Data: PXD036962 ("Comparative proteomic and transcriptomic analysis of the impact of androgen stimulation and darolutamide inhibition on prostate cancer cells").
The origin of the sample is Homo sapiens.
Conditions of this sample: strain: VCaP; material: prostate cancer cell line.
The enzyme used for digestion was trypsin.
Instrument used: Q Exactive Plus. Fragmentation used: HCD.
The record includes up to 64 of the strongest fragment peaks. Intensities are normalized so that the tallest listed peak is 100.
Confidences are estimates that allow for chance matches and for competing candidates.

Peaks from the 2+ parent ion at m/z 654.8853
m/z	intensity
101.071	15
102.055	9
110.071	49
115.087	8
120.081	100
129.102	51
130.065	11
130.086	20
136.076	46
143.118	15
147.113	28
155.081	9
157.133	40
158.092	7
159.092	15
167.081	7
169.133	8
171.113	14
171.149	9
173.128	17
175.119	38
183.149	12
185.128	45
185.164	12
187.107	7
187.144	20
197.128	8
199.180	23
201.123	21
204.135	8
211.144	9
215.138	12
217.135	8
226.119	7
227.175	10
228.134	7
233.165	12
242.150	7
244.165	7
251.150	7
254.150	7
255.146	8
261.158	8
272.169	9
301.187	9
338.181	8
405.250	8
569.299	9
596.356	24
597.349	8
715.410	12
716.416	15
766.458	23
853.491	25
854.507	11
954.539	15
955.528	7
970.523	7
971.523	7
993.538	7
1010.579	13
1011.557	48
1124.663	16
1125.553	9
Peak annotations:
* 1011.557 = y11
* 185.128 = b2
* 157.133 = a2
* 175.119 = y1
* 853.491 = y9
* 596.356 = y6
* 766.458 = y8
* 954.539 = y10
* 272.169 = y2
* 255.146 = y2-NH3
* 228.134 = int GLG
* 993.538 = y11-H2O
* 158.092 = y1-NH3
Likeliest peptide: ALLGTSLGPGLGPR
Chance of being right: 0.99
Other candidates: none
Modified residues: none
Chemical formula: C58H101N17O17
Monoisotopic mass: 1307.7561 Da
Matched intensity: 28%
Bond coverage: 8 of 13
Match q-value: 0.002
Protein: Peroxisomal ATPase PEX6 (PEX6, Q13608)
Location: 106-119
Species: Homo sapiens